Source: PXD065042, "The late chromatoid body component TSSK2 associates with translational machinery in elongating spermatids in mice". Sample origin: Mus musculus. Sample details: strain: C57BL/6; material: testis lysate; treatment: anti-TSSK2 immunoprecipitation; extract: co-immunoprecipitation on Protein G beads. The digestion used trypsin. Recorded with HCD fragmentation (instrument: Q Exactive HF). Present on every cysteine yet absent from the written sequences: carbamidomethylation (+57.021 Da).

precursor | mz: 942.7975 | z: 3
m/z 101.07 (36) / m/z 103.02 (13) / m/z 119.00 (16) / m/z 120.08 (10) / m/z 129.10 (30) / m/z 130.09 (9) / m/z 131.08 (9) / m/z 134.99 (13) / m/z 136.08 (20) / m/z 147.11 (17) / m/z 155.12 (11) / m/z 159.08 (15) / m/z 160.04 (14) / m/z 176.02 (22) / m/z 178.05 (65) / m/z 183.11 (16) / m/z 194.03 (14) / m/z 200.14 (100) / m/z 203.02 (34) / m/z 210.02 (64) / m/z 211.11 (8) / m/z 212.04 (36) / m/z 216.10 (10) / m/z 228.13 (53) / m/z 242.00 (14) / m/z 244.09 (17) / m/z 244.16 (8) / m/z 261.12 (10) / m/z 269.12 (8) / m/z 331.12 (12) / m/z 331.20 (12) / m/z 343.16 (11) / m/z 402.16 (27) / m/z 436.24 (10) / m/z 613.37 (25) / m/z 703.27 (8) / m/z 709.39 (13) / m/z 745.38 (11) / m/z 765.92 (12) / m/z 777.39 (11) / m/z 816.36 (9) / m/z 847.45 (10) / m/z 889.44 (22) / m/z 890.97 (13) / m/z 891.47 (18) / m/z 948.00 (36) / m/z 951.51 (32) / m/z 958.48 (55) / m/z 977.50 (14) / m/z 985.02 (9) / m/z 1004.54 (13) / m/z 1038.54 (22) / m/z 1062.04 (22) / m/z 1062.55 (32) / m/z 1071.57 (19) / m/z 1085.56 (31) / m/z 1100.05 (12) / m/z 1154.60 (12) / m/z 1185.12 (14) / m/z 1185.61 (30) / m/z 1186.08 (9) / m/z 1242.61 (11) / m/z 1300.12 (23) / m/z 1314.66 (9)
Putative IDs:
- NLDDGIDDERLQKEFSPFGTITSTK - 90%
Modifications: none | Formula: C122H192N32O45 | Calculated monoisotopic mass: 2825.3719 Da | Precursor error: -0.4 ppm | Intensity explained: 34% | Bonds covered: 10 of 24 | Order not fixed by the main ion series: N1-L2, D4-I6, E9-K13, P17-I21, T22-T24
Marked peaks: 147.11 = y(1)+; 436.24 = y(4)+; 951.51 = y(9)+; 1038.54 = y(10)+; 1185.61 = y(11)+; 1314.66 = y(12)+; 985.02 = y(17)++; 1100.05 = y(19)++; 1242.61 = y(22)++; 1300.12 = y(23)++; 228.13 = b(2)+; 343.16 = b(3)+; 129.10 = y(1)-H2O+; 130.09 = y(1)-NH3+; 777.39 = y(14)-NH3++; 211.11 = b(2)-NH3+; 200.14 = a(2)+; 101.07 = Imm-Q; 120.08 = Imm-F